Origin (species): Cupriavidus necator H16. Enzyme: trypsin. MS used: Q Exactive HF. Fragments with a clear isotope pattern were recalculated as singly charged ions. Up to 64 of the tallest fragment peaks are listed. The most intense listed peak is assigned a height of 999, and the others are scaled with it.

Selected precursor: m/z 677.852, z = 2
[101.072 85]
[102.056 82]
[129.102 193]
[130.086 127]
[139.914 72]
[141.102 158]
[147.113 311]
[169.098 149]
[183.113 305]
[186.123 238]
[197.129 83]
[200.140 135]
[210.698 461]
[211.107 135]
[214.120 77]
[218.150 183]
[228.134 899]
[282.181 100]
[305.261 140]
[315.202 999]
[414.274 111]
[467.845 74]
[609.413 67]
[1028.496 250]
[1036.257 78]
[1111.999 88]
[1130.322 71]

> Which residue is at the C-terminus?
K, lysine.

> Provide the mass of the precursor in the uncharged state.
Multiplying (m/z − 1.00728) by 2 gives a neutral mass of 1353.689 Da.

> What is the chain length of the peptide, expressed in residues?
It has 12 residues.

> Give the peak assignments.
y1 at 147.11 | y2 at 218.15 | y3 at 315.20 | y4 at 414.27 | y9 at 1028.50 | b2 at 228.13 | y1-H2O at 129.10 | y1-NH3 at 130.09 | b2-NH3 at 211.11 | a2 at 200.14 | int PA-CO at 141.10 | int PA at 169.10 | int NV-CO at 186.12 | int VP at 197.13 | int NV at 214.12 | Imm-Q at 101.07 | Imm-E at 102.06

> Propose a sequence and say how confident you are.
INVDENQQVPAK
Match probability: 99%

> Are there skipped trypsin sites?
Missed cleavages: none.

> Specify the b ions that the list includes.
b2.

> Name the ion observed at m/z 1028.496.
m/z: 1028.496 | Ion: y9 | Description: the last 9 residues (DENQQVPAK), charge 1+

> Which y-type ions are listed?
y1, y2, y3, y4 and y9.